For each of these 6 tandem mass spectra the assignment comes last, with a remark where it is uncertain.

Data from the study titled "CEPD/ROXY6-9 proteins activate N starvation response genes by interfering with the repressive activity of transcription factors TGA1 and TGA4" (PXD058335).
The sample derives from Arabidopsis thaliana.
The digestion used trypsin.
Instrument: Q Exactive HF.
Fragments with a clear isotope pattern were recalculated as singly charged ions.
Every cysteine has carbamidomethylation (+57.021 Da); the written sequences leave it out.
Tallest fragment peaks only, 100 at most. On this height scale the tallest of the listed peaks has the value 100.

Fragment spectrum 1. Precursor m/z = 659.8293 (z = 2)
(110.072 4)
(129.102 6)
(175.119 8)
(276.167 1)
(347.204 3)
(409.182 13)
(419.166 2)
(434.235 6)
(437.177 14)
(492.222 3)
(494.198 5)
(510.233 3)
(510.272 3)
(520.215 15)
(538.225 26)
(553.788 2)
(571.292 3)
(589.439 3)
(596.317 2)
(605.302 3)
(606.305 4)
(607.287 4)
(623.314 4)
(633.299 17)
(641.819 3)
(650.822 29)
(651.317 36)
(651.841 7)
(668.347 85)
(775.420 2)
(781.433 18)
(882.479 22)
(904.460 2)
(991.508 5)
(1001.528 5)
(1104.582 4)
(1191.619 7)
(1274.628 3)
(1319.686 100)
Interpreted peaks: -
Rank 1: unidentified

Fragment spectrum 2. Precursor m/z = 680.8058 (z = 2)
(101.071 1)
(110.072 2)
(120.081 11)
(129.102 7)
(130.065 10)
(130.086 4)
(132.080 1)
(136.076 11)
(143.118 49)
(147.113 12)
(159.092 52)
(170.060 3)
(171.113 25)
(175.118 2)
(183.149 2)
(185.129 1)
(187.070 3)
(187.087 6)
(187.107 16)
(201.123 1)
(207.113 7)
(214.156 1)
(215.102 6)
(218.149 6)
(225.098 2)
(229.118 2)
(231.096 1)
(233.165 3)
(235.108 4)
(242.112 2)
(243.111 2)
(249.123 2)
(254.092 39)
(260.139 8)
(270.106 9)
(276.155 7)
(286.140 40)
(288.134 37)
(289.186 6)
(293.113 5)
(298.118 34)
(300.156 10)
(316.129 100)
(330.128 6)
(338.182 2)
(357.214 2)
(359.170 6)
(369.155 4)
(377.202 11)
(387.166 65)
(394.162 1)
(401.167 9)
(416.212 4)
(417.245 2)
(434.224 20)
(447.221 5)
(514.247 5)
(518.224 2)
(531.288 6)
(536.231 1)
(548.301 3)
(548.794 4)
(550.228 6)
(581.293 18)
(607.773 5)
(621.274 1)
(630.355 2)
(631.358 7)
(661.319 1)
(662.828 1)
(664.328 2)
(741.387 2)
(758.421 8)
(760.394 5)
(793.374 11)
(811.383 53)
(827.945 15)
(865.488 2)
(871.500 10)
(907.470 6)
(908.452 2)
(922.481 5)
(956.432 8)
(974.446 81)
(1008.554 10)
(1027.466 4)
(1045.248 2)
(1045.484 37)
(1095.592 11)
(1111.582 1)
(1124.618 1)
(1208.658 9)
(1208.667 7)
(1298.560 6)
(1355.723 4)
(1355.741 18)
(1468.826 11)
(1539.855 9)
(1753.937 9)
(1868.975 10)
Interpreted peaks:
y1	147.11
y2	276.16
y3	377.20
y4	434.22
y5	581.29
y7	811.38
y8	974.45
y9	1045.48
b2	316.13
b3	387.17
b4	550.23
y1-18	129.10
y1-17	130.09
y4-18	416.21
y6-18	664.33
y7-18	793.37
y8-18	956.43
y9-18	1027.47
y10-17^2+	607.77
b2-18	298.12
b3-18	369.16
a2	288.13
a3	359.17
int AY-28	207.11
int ET	231.10
int AY	235.11
int TF	249.12
int YE	293.11
int YET	394.16
imm F	120.08
imm Y	136.08
imm W	159.09
Rank 1: (+27.99)-TWAYETFGTEK, 65%; alternatively T(+27.99)WAYETFGTEK, 20%

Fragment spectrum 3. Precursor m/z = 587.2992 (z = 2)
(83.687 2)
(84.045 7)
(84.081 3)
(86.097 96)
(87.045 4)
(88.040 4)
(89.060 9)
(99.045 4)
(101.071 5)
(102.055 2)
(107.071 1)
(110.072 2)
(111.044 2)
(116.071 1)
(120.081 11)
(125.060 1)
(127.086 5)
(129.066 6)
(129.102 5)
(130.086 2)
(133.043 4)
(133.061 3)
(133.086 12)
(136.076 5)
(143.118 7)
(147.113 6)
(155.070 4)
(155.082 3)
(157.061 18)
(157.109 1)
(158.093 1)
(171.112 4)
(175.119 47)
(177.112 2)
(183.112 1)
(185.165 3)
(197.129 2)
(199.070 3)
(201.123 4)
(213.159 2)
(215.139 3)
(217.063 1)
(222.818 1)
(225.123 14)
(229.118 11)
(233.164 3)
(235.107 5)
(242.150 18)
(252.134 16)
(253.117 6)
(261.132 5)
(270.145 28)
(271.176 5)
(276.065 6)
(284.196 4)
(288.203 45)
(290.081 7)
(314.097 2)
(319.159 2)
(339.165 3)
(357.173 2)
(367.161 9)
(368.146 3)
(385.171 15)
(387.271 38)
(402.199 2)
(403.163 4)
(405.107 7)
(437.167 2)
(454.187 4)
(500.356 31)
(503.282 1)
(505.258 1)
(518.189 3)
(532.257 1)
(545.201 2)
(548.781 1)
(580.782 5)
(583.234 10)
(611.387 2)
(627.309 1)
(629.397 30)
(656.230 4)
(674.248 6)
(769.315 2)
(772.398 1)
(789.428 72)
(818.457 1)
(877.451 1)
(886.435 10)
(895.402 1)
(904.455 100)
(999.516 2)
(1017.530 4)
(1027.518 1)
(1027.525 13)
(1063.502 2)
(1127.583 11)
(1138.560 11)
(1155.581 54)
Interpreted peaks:
y1	175.12
y2	288.20
y3	387.27
y4	500.36
y5	629.40
y6	789.43
y7	904.46
y8	1017.53
b1	157.06
b2	270.15
b3	385.17
b4	545.20
b5	674.25
y1-18	157.11
y1-17	158.09
y2-17	271.18
y5-18	611.39
y6-17	772.40
b2-18	252.13
b2-17	253.12
b3-18	367.16
b3-17	368.15
b5-18	656.23
b6-18	769.32
a1	129.07
a2	242.15
a3	357.17
int LV-28	185.17
int LD-28	201.12
int LV	213.16
int LD	229.12
int DC	276.07
int CE	290.08
int CEL	403.16
int DCE	405.11
int LDCE	518.19
imm E-18	84.05
imm L/I	86.10
imm D	88.04
imm Q	101.07
imm E	102.06
imm C(cam)	133.04
Rank 1: (+27.99)-QLDCELVIR, 45%; alternatively (+27.99)-QLDCEIVIR, 45%

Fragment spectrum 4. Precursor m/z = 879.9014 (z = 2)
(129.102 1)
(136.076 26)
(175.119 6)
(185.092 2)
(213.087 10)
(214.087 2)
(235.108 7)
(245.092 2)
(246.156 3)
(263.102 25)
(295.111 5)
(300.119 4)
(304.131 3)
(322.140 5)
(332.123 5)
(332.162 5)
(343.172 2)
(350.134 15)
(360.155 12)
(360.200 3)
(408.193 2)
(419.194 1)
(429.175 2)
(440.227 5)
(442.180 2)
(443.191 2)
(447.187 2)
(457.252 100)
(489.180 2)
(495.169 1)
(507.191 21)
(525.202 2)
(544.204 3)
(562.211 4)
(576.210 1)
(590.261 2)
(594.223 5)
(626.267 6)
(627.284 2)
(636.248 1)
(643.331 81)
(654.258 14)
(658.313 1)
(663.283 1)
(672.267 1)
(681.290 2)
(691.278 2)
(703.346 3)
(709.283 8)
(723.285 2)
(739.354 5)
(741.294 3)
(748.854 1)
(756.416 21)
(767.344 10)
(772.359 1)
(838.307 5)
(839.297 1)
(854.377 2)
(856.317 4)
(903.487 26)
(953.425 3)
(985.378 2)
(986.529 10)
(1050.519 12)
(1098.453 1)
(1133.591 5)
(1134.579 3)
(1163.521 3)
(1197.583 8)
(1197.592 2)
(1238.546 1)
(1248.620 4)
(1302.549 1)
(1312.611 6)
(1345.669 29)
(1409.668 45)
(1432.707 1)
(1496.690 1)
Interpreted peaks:
y1	175.12
y2	246.16
y3	360.20
y4	457.25
y5	643.33
y6	756.42
y7	903.49
y8	1050.52
y9	1197.58
y10	1312.61
y11	1409.67
y12	1496.69
y12^2+	748.85
b2	263.10
b3	350.13
b4	447.19
b5	562.21
b6	709.28
b7	856.32
b10	1302.55
y3-17	343.17
y4-17	440.23
y9-64	1133.59
y10-64	1248.62
y11-64	1345.67
y12-64	1432.71
b2-18	245.09
b3-18	332.12
b4-18	429.18
b5-18	544.20
b6-18	691.28
b7-18	838.31
b8-18	985.38
b9-18	1098.45
b10-64	1238.55
a2	235.11
a3	322.14
a4	419.19
a6	681.29
int SP	185.09
int PD	213.09
int FM(+15.99)	295.11
int SPD	300.12
int PDF	360.16
int M(+15.99)FI	408.19
int FM(+15.99)F	442.18
int PDFM(+15.99)	507.19
int PDFM(+15.99)F	654.26
int PDFM(+15.99)FI	767.34
imm Y	136.08
Rank 1: (+27.99)-AYSPDFM(+15.99)FIWPNAR, 80%

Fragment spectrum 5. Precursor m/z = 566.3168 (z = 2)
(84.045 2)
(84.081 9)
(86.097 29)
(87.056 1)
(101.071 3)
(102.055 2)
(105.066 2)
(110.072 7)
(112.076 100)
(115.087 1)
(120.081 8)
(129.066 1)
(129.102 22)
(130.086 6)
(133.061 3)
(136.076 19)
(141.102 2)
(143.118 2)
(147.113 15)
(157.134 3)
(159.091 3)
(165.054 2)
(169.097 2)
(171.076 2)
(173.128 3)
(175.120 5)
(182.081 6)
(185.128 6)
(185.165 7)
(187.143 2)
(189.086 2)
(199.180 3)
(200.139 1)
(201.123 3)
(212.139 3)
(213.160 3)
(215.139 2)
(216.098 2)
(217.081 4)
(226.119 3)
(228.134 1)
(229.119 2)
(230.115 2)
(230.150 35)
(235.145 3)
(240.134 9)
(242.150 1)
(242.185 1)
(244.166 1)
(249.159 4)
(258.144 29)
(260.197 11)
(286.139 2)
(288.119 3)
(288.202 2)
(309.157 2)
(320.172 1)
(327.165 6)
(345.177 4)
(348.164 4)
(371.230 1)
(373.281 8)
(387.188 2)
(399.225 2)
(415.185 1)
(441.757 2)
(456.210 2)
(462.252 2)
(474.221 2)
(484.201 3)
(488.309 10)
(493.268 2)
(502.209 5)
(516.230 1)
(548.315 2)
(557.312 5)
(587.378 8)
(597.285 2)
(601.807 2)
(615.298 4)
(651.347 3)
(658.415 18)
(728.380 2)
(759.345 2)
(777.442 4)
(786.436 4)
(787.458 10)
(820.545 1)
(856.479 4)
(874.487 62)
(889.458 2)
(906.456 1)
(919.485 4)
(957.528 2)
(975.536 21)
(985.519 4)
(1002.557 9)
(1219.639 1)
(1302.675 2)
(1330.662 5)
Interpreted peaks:
y1	147.11
y2	260.20
y3	373.28
y4	488.31
y5	587.38
y6	658.42
y7	787.46
y8	874.49
y9	975.54
b2	258.14
b3	345.18
b4	474.22
b7	759.35
b9	985.52
b9^2+	493.27
y1-17	130.09
y2-18	242.19
y8-18	856.48
y9-18	957.53
b2-18	240.13
b3-18	327.17
b4-18	456.21
a1	129.10
a2	230.15
prec-18^2+	557.31
int TS-18	171.08
int TS	189.09
int DI-28	201.12
int SE	217.08
int DI	229.12
int AVD	286.14
int SEA	288.12
int SEAV	387.19
int AVDI	399.23
int EAVD	415.19
imm E-18	84.05
imm K-17	84.08
imm L/I	86.10
imm E	102.06
Rank 1: K(+27.99)TSEAVDILK, 85%; alternatively (+27.99)-KTSEAVDILK, 5%

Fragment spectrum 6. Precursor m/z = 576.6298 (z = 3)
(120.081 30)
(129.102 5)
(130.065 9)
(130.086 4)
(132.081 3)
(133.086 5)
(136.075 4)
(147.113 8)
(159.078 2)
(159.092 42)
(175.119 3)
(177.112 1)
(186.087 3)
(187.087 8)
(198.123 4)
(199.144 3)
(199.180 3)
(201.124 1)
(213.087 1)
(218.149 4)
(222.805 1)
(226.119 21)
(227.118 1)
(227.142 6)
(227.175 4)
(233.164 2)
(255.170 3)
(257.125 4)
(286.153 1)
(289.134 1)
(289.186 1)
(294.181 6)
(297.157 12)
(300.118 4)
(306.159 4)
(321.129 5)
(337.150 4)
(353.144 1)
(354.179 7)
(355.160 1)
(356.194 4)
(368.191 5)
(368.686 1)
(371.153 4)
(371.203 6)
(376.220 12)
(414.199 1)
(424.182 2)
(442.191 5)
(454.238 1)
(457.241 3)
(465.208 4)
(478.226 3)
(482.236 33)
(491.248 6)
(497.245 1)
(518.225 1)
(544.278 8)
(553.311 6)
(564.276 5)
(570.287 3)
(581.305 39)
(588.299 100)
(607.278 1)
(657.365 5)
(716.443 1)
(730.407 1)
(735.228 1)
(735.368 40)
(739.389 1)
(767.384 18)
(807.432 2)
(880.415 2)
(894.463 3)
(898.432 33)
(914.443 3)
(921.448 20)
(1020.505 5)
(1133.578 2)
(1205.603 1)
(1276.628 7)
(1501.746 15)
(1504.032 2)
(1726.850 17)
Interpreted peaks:
y1	147.11
y2	218.15
y3	289.19
y4	376.22
y5	491.25
y6	588.30
y7	735.37
y7^2+	368.19
y8	921.45
y9	1020.51
y11	1205.60
y12	1276.63
y14	1501.75
b2	227.14
b8	807.43
y1-18	129.10
y1-17	130.09
y2-17	201.12
y6-18	570.29
a2	199.14
int SA	159.08
int GQ	186.09
int PQ-28	198.12
int PD	213.09
int PQ	226.12
int QAG	257.13
int VW	286.15
int PQA	297.16
int PDS	300.12
int PQAG	354.18
int AGQV	356.19
int PDSAA	442.19
int PQAGQ	482.24
int PQAGQV	581.31
imm F	120.08
imm W	159.09
Rank 1: (+27.99)-VVPQAGQVWFPDSAAK, 85%